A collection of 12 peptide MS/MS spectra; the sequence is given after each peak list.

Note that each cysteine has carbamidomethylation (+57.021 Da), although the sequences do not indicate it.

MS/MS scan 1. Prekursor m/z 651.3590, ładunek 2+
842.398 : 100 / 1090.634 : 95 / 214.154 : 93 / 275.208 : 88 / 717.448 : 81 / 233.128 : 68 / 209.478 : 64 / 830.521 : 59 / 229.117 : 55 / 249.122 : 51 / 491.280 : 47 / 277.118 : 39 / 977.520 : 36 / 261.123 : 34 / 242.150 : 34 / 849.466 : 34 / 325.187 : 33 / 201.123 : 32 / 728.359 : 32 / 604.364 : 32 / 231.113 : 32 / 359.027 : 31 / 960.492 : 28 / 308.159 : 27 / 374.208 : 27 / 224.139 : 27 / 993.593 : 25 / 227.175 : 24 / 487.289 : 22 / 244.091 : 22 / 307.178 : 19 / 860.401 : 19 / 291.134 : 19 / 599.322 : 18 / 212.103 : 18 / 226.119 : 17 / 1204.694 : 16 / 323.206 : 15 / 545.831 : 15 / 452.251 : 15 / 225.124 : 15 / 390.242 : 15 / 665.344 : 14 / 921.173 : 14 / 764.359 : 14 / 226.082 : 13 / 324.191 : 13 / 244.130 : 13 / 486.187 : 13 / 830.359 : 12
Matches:
  NPLQALEFIEK	probable, 90%
Calculated mass: 1300.7027 Da
Bond coverage: 4 of 10
From protein: Uncharacterized AAA domain-containing protein ycf46 (L3556_09575, A0ABT6F027)
Annotated peaks: 212.103: b2 | 307.178: b3-H2O | 308.159: b3-NH3 | 325.187: b3 | 665.344: y5 | 849.466: y7 | 960.492: y8-NH3 | 977.520: y8 | 1090.634: y9

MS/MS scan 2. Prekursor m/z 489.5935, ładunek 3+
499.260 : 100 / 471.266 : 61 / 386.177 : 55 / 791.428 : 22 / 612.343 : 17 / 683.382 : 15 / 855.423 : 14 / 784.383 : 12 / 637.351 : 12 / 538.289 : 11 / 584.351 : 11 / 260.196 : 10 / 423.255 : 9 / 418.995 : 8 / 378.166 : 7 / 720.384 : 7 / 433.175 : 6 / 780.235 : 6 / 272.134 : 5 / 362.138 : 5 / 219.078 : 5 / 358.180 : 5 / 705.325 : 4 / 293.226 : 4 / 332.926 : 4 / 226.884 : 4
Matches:
  RDNILAM(+15.99)VDYLK	confident, 99%
Calculated mass: 1465.7599 Da
Bond coverage: 9 of 11
From protein: Photosystem II extrinsic protein V (psbV, Q55210)
Annotated peaks: 219.078: int(AM(+15.99)) | 260.196: y2 | 272.134: b2 | 358.180: a3 | 362.138: int(M(+15.99)VD) | 378.166: int(VDY) | 386.177: b3 | 423.255: y3 | 433.175: int(AM(+15.99)VD) | 471.266: a4 | 499.260: b4 | 538.289: y4 | 584.351: a5 | 612.343: b5 | 637.351: y5 | 683.382: b6 | 784.383: y6 | 791.428: y7-CH4SO | 855.423: y7

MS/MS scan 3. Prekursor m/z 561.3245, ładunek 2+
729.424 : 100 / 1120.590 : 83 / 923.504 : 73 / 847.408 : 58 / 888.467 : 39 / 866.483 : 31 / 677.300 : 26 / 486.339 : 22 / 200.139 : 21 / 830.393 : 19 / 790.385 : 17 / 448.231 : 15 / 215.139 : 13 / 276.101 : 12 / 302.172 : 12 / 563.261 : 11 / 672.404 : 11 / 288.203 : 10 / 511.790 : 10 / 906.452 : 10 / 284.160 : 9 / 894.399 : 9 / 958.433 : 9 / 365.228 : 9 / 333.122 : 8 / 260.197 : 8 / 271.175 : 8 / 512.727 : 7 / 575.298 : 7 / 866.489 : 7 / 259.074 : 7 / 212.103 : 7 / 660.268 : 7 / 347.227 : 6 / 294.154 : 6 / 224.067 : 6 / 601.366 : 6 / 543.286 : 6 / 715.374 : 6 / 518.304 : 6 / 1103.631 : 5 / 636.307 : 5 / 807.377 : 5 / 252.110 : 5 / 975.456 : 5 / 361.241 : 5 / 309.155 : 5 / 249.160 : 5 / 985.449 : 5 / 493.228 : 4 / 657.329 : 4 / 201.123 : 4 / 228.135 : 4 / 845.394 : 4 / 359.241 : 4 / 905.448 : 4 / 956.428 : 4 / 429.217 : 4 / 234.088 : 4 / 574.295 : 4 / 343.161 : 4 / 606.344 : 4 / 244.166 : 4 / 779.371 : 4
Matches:
  VVGHGADVVLR	confident, 99%
Calculated mass: 1120.6353 Da
Bond coverage: 8 of 10
From protein: 2,3-bisphosphoglycerate-independent phosphoglycerate mutase (gpmI, B1XJ47)
Annotated peaks: 252.110: int(GHG) | 271.175: y2-NH3 | 288.203: y2 | 294.154: int(VGH) | 343.161: int(GADV) | 486.339: y4 | 511.790: y10^2 | 601.366: y5 | 636.307: b7 | 672.404: y6 | 729.424: y7 | 866.483: y8 | 923.504: y9

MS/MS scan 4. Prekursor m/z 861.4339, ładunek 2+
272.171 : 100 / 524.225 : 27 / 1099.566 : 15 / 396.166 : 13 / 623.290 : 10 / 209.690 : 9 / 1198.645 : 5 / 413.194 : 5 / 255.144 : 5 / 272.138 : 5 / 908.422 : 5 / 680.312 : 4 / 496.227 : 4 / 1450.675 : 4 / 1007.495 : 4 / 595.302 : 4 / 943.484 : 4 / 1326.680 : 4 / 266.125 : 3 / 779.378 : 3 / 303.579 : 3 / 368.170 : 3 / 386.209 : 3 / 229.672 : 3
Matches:
  (-17.03)-QFHQVGVEVLGSADPR	confident, 99%
Calculated mass: 1720.8533 Da
Bond coverage: 8 of 15
From protein: Histidine--tRNA ligase (hisS, B1XJ88)
Annotated peaks: 255.144: y2-NH3 | 266.125: int(HQ) | 272.171: y2 | 368.170: a3 | 396.166: b3 | 413.194: int(FHQ) | 496.227: a4 | 524.225: b4 | 623.290: b5 | 680.312: b6 | 779.378: b7 | 908.422: b8 | 943.484: y9 | 1007.495: b9 | 1099.566: y11 | 1198.645: y12 | 1326.680: y13 | 1450.675: b14

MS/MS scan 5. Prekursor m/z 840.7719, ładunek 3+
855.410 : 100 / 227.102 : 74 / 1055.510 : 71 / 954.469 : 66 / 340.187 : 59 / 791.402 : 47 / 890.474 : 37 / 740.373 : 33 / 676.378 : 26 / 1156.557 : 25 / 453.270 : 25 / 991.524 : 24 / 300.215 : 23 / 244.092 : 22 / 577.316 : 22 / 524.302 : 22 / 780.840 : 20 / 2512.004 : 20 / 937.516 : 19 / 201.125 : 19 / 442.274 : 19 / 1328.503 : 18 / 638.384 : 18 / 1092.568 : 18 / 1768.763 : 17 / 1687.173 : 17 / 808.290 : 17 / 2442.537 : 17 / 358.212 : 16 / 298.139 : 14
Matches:
  IAPELIGKDALDQTTVDYAM(+15.99)IAR	probable, 90%
Calculated mass: 2519.2941 Da
Bond coverage: 7 of 22
From protein: Enolase (eno, B1XLD0)
Annotated peaks: 298.139: int(APE) | 340.187: int(PEL) | 442.274: y4-CH4SO | 453.270: int(PELI) | 524.302: b5 | 577.316: y5 | 638.384: int(PELIGK) | 676.378: y6-CH4SO | 740.373: y6 | 791.402: y7-CH4SO | 855.410: y7 | 890.474: y8-CH4SO | 954.469: y8 | 1055.510: y9 | 1092.568: y10-CH4SO | 1156.557: y10

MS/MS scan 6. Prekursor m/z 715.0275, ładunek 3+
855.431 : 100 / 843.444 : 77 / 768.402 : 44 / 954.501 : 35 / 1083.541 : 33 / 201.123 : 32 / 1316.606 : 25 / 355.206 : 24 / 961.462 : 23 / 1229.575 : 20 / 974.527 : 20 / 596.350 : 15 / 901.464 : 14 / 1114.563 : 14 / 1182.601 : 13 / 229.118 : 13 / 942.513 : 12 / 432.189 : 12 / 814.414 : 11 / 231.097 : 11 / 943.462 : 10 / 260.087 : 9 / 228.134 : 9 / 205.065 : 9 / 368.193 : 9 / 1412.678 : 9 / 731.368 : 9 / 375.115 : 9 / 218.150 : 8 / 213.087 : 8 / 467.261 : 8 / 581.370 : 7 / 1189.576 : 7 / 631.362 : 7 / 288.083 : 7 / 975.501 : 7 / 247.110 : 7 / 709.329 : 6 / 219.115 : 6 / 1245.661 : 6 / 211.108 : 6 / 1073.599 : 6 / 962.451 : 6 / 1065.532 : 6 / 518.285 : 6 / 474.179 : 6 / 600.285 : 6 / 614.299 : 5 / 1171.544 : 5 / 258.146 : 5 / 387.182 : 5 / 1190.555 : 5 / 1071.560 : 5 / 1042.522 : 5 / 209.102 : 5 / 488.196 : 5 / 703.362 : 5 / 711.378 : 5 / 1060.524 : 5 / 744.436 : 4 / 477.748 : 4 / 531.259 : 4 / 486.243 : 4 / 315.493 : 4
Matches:
  VGAGM(+15.99)VSITEVEVSGDLQHAK	confident, 99%
Calculated mass: 2142.0627 Da
Bond coverage: 13 of 20
From protein: Ribosome-binding factor A (rbfA, B1XLD1)
Annotated peaks: 201.123: y2-NH3 | 205.065: int(GM(+15.99)) | 209.102: int(HA) | 211.108: int(EV-H2O) | 213.087: int(TE-H2O) | 218.150: y2 | 219.115: int(M(+15.99)V-CO) | 228.134: b3 | 229.118: int(EV) | 231.097: int(TE) | 247.110: int(M(+15.99)V) | 260.087: int(SGD) | 355.206: y3 | 368.193: b5-CH4SO | 432.189: b5 | 467.261: b6-CH4SO | 477.748: y9^2 | 531.259: b6 | 596.350: y5 | 600.285: b7-H2O | 711.378: y6 | 731.368: b8 | 768.402: y7 | 814.414: b9-H2O | 855.431: y8 | 943.462: b10-H2O | 954.501: y9 | 961.462: b10 | 1042.522: b11-H2O | 1060.524: b11 | 1065.532: y10-H2O | 1083.541: y10 | 1182.601: y11 | 1189.576: b12

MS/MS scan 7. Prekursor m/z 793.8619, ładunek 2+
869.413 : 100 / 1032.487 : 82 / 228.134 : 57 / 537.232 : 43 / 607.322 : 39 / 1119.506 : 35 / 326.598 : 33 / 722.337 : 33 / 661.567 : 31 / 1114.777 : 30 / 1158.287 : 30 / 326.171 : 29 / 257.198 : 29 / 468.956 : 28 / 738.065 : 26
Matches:
  (-17.03)-QEINSYFDTCAKK	probable, 90%
Calculated mass: 1585.7083 Da
Bond coverage: 5 of 12
From protein: Phycobiliprotein ApcE (apcE, O68973)
Annotated peaks: 228.134: int(IN) | 257.198: y2-H2O | 326.171: a3 | 537.232: b5-H2O | 607.322: y5 | 722.337: y6 | 869.413: y7 | 1032.487: y8 | 1119.506: y9

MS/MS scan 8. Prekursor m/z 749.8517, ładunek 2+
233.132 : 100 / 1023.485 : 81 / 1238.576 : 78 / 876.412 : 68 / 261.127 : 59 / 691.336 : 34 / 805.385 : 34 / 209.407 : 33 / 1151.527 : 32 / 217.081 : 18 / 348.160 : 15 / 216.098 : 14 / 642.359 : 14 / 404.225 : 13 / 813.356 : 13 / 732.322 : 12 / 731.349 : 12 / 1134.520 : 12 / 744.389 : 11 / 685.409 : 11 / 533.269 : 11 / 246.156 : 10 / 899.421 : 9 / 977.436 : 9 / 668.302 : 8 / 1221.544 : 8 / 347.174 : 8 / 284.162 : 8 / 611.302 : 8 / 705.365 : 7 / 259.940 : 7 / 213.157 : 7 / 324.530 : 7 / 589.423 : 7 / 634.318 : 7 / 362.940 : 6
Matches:
  M(+15.99)LSQFANGTEAASR	confident, 99%
Calculated mass: 1497.6882 Da
Bond coverage: 9 of 13
From protein: Phycobilisome 8.9 kDa linker polypeptide, phycocyanin-associated, rod (cpcD, P31966)
Annotated peaks: 216.098: int(SQ) | 233.132: a2 | 261.127: b2 | 284.162: b3-CH4SO | 347.174: int(QFA) | 348.160: b3 | 404.225: y4 | 533.269: y5 | 634.318: y6 | 691.336: y7 | 805.385: y8 | 876.412: y9 | 1023.485: y10 | 1134.520: y11-NH3 | 1221.544: y12-NH3 | 1238.576: y12

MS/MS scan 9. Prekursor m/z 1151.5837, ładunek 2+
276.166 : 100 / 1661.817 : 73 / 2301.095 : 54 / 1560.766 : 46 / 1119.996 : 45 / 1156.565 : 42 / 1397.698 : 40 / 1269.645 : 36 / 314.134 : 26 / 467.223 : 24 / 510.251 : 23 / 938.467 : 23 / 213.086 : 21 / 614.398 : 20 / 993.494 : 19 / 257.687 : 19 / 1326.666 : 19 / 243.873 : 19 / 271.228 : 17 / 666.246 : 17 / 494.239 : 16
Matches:
  LTPDTLTYQLYGQEVIYER	probable, 90%
Calculated mass: 2301.1529 Da
Bond coverage: 8 of 18
From protein: CTP synthase (pyrG, B1XMC5)
Annotated peaks: 213.086: int(PD) | 314.134: int(TPD) | 467.223: y3 | 510.251: b5-H2O | 938.467: y15^2 | 993.494: y8 | 1156.565: y9 | 1269.645: y10 | 1397.698: y11 | 1560.766: y12 | 1661.817: y13

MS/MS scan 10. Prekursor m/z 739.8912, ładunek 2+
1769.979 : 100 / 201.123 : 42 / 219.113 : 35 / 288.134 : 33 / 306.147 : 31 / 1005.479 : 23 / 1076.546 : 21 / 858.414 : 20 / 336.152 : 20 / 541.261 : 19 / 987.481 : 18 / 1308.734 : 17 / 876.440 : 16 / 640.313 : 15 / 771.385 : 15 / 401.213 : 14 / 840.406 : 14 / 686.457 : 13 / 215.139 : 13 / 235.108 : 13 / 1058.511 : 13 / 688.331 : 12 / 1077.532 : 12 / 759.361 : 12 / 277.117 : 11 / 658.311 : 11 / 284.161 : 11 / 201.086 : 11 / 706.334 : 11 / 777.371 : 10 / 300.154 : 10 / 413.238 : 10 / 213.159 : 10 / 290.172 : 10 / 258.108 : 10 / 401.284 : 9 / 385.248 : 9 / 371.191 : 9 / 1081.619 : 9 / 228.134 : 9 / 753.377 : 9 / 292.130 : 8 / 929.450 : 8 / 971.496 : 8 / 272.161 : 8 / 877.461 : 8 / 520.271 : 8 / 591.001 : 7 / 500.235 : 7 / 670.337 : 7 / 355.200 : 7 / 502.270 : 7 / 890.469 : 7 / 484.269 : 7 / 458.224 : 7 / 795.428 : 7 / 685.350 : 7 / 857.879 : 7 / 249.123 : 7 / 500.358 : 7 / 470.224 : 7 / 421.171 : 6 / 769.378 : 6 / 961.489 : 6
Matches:
  AFSLTGEAVEALVTA	confident, 99%
Calculated mass: 1477.7664 Da
Bond coverage: 9 of 14
From protein: tRNA-2-methylthio-N(6)-dimethylallyladenosine synthase (miaB, B1XQK7)
Annotated peaks: 219.113: b2 | 258.108: int(GEA) | 272.161: y3-H2O | 288.134: b3-H2O | 290.172: y3 | 300.154: int(EAV) | 306.147: b3 | 371.191: int(AVEA) | 385.248: y4-H2O | 401.213: b4-H2O | 413.238: int(VEAL) | 502.270: b5-H2O | 520.271: b5 | 688.331: b7-H2O | 706.334: b7 | 759.361: b8-H2O | 777.371: b8 | 858.414: b9-H2O | 876.440: b9 | 987.481: b10-H2O | 1005.479: b10 | 1058.511: b11-H2O | 1076.546: b11

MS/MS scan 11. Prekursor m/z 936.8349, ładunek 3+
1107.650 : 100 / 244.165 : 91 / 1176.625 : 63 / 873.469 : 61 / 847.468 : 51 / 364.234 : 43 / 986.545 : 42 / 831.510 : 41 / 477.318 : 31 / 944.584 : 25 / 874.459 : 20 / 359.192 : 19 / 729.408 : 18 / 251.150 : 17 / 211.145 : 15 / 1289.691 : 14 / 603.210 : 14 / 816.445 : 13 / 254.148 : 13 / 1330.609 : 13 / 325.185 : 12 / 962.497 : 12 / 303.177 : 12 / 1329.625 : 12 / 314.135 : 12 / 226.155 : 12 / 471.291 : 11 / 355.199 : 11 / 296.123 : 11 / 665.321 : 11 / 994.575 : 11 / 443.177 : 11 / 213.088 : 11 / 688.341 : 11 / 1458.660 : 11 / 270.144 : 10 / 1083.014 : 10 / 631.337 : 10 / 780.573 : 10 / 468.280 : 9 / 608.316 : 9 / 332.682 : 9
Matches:
  LHLIPSGILYPDTECIIGSGTVIDPK	probable, 90%
Calculated mass: 2807.4779 Da
Bond coverage: 12 of 25
From protein: Adenylosuccinate synthetase (purA, B1XIL5)
Annotated peaks: 211.145: int(IP) | 213.088: int(PD) | 226.155: y2-H2O | 244.165: y2 | 251.150: b2 | 296.123: int(PDT-H2O) | 314.135: int(PDT) | 355.199: int(IPSG) | 359.192: y3 | 364.234: b3 | 443.177: int(PDTE) | 468.280: int(PSGIL) | 477.318: b4 | 603.210: int(PDTEC) | 729.408: y7 | 816.445: y8 | 831.510: b8 | 873.469: y9 | 944.584: b9 | 986.545: y10 | 1107.650: b10

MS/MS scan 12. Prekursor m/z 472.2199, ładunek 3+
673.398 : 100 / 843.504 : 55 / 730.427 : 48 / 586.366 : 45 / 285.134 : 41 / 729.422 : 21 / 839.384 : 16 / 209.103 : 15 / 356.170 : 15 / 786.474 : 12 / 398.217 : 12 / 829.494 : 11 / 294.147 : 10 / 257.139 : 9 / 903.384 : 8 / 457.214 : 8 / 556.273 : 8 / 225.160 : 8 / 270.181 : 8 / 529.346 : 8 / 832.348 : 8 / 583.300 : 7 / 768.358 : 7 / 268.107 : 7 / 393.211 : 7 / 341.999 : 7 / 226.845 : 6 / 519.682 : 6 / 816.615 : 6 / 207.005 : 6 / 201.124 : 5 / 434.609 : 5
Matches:
  GGLFHAPDYYM(+15.99)K	probable, 90%
Calculated mass: 1413.6387 Da
Bond coverage: 4 of 11
From protein: D-fructose 1,6-bisphosphatase class 2/sedoheptulose 1,7-bisphosphatase (SYNPCC7002_A1301, B1XLK5)
Annotated peaks: 294.147: y2 | 393.211: y3-CH4SO | 457.214: y3 | 556.273: y4-CH4SO | 583.300: b6 | 768.358: y6-CH4SO | 832.348: y6 | 903.384: y7

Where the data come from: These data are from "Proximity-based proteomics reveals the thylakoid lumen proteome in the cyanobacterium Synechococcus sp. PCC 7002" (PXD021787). The study's record names Synechococcus sp. and Picosynechococcus sp. PCC 7002. APEX2 proximity labelling was used to map the thylakoid lumen proteome of the cyanobacterium Synechococcus sp. PCC 7002. Biotinylated proteins from cells expressing lumen-targeted PsbU-APEX2 were compared with those from cells expressing cytoplasmic GFP-APEX2 (two independent samples each) by label-free proteomics. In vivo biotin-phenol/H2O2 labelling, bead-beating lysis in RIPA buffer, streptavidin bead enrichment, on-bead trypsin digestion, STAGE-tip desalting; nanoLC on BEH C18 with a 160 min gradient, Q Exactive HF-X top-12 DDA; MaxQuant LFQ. enzyme=trypsin. The peptides were measured on Q Exactive HF-X. Multiply charged fragments may be listed at their singly charged m/z, since the data were charge-deconvoluted.